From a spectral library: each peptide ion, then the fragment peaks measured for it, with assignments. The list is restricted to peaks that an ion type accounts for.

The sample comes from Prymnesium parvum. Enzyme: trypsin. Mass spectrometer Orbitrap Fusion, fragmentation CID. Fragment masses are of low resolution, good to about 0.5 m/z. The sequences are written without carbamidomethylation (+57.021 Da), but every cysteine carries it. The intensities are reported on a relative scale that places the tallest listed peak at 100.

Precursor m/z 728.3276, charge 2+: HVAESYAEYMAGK
209.23:11 (a2),
237.17:17 (b2),
275.21:6 (y3),
290.19:9 (b3-H2O),
406.19:9 (y4),
437.07:6 (b4),
669.16:5 (b6-H2O),
698.39:11 (y6),
719.33:44 (prec-H2O++),
769.39:16 (y7),
770.32:6 (y7 iso1),
887.44:11 (b8),
932.24:9 (y8),
1019.54:6 (y9),
1050.49:6 (b9),
1148.61:17 (y10),
1181.44:12 (b10),
1219.50:100 (y11),
1309.46:9 (b12),
1318.68:7 (y12)
Conf.: confident, 99%

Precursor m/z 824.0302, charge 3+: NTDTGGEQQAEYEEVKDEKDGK
313.11:4 (b3-H2O),
331.11:4 (b3),
414.11:4 (b4-H2O),
415.14:5 (b4-NH3),
432.13:10 (b4),
471.21:4 (b5-H2O),
489.27:2 (b5),
576.33:8 (y5),
657.23:3 (b7-H2O),
670.39:3 (y11++),
675.32:5 (b7),
691.44:4 (y6),
734.84:3 (y12++),
752.41:10 (y20+++),
770.36:6 (y13++),
786.15:17 (y21+++ or b8-NH3),
803.39:4 (b8),
898.40:18 (y15++),
947.90:3 (b17++),
962.95:9 (y16++),
991.47:26 (y17++),
1020.00:79 (y18++),
1070.45:53 (y19++),
1119.00:18 (y20-H2O++),
1127.99:100 (y20++),
1133.98:11 (b20++),
1162.48:3 (b21++)
Conf.: confident, 99%

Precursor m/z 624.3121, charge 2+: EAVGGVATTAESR
201.12:6 (b2),
262.10:14 (y2),
282.11:7 (b3-H2O),
300.15:8 (b3),
357.18:6 (b4),
391.22:13 (y3),
396.22:20 (b5-H2O),
414.24:4 (b5),
462.23:14 (y4),
474.77:6 (y10++),
495.24:28 (b6-H2O),
513.23:25 (b6),
524.29:26 (y11++),
563.34:23 (y5),
566.30:20 (b7-H2O),
584.30:18 (b7),
615.28:38 (prec-H2O++),
664.32:46 (y6),
667.31:6 (b8-H2O),
685.33:5 (b8),
735.42:100 (y7),
768.38:4 (b9-H2O),
816.43:6 (y8-H2O),
834.47:15 (y8),
857.41:5 (b10),
891.44:22 (y9),
948.52:33 (y10),
1047.53:5 (y11)
Conf.: confident, 99%